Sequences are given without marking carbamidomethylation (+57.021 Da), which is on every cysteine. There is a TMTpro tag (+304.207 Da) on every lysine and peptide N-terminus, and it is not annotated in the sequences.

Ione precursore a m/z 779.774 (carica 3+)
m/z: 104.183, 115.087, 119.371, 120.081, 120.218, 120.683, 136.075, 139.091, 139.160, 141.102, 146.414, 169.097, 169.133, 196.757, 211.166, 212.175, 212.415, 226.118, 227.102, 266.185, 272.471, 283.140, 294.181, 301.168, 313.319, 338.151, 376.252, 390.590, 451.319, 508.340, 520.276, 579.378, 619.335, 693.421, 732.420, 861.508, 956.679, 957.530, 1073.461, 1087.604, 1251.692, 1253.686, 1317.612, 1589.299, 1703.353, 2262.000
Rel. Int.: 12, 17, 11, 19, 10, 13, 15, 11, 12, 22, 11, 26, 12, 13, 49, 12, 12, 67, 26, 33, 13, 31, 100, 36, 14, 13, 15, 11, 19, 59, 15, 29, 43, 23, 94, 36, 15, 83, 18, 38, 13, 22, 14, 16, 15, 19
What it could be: {"ANELPQPPVPEPANAGK": "99%"}
Molecular formula: C92[13C]14H171N23[15N]4O31
Calculated monoisotopic mass: 2336.2985 Da
Explained intensity: 48%
Bond coverage: 10 of 16
Protein match: General transcription factor II-I (GTF2I, P78347)
Residues: 327-343
Organism: Homo sapiens
Fragment assignments: 451.319 y1; 508.340 y2; 579.378 y3; 693.421 y4; 861.508 y6; 1087.604 y8; 376.252 b1; 619.335 b3; 732.420 b4; 957.530 b6; 283.140 PAN internal; 294.181 PPV internal; 520.276 PPVPE internal

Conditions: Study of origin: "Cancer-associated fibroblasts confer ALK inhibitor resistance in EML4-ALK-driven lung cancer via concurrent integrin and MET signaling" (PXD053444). The specimen is from Homo sapiens. Sample conditions: run type: fraction series; extract: whole proteome (no phospho-enrichment); tmt channels: vehicle (DMSO) or ALK inhibitor (AL1), monoculture or coculture with fibroblasts, 4 replicates each; fraction: 11. Enzyme used for proteolysis: trypsin. The instrument in this experiment was Q Exactive; ions were fragmented by HCD.